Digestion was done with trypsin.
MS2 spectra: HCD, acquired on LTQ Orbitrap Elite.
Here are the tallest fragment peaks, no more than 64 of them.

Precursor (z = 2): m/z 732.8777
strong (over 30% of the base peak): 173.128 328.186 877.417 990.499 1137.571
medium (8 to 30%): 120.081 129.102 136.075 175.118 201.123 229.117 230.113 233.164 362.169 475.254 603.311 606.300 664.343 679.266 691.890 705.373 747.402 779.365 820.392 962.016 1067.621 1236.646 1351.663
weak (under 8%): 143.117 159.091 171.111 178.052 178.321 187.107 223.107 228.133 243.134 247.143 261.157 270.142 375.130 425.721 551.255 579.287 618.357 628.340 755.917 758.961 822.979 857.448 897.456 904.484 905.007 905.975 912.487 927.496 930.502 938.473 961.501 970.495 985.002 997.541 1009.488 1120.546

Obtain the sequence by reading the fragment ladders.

From precursor m/z 732.8777 and charge 2+, the neutral mass comes to 1463.741 Da.

y ladder from the C-terminus, baseline water + proton = 19.018:
y1 175.118: +156.100 = R
y ion 606.300: +431.182 = residues not identified by this step
y ion 705.373: +99.073 = V
y ion 820.392: +115.019 = D
y ion 877.417: +57.025 = G
y ion 990.499: +113.082 = L/I
y ion 1137.571: +147.072 = F
y ion 1236.646: +99.075 = V
y ion 1351.663: +115.017 = D
Difference between MH+ and the last y ion: 113.09 = L/I

The b series goes from the N-terminus, and its starting value is a proton (1.007):
b2 229.117: +228.110 = tentatively D + L/I, or E + V, or M + P, order unknown
b3 328.186: +99.069 = V
b4 475.254: +147.068 = F

That gives LDVFLGDV[431.182 Da]R; these steps do not settle the rest. Read L as L or I.

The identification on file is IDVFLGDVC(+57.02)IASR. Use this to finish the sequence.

431.182: C(+57.02)IAS, 431.184 by calculation
Calculated mass 1463.744 Da; observed 1463.741 Da.

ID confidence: firm, 99%
Annotation: 877.417: y(8) | 990.499: y(9) | 1137.571: y(10) | 328.186: b(3) | 201.123: a(2) | 705.373: y(6) | 229.117: b(2) | 120.081: imm F | 820.392: y(7) | 606.300: y(5) | 1236.646: y(11) | 362.169: int DVF | 475.254: b(4) | 1351.663: y(12) | 175.118: y(1) | 233.164: int FL-28 | 1120.546: y(10)-17 | 143.117: int LG-28 | 247.143: int VF | 375.130: int DVC(+57.02) | 171.111: int LG | 261.157: int FL